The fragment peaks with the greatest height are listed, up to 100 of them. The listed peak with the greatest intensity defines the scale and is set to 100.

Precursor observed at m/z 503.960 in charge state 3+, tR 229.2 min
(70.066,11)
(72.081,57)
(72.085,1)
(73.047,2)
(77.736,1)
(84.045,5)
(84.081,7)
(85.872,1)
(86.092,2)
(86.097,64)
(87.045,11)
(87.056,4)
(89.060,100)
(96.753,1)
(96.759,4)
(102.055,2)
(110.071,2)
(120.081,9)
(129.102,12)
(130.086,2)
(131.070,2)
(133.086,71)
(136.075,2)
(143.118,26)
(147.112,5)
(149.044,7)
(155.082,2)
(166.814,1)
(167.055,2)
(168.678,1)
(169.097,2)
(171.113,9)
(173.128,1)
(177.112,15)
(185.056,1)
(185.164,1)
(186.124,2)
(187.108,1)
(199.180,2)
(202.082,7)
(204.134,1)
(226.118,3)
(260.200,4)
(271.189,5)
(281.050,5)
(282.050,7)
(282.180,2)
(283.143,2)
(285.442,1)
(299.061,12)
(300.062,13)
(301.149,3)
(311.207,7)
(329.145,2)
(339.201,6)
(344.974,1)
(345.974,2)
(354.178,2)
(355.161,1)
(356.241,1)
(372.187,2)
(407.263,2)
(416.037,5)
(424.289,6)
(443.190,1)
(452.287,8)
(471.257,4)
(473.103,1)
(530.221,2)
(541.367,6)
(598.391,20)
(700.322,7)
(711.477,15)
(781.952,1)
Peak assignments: 86.10 -> L/I immonium, 72.08 -> V immonium, 143.12 -> a2, 598.39 -> y6, 711.48 -> y7, 129.10 -> y1-H2O, 70.07 -> P immonium, 171.11 -> b2, 700.32 -> b7, 84.08 -> K-NH3 immonium, 541.37 -> y5, 339.20 -> internal IGPA, 271.19 -> y5++, 147.11 -> y1, 471.26 -> b5, 87.06 -> N immonium, 260.20 -> y2, 226.12 -> internal GPA, 301.15 -> internal VSN, 130.09 -> y1-NH3, 372.19 -> b4, 329.15 -> internal VND, 354.18 -> b4-H2O, 282.18 -> internal PAL, 356.24 -> y7++, 443.19 -> internal NVND, 355.16 -> b4-NH3
Candidate: AVSNVNDVIGPALIK (confident)
Monoisotopic mass: 1508.8562 Da
Intensity explained: 45%
Backbone bonds with an ion: 9 of 14
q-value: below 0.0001
Protein: Enolase (TRIADDRAFT_37880, B3RZY5)
Observed mass: 1508.858 Da
Order not shown by the fragments: A1-V2, S3-N4, N6-D7, P11-L13

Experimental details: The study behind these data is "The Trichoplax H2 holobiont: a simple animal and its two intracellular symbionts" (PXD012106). Taxon: Trichoplax sp. H2. Recorded for this sample: material: whole animals. Protein cleavage by trypsin. MS instrument: Q Exactive | fragmentation: HCD.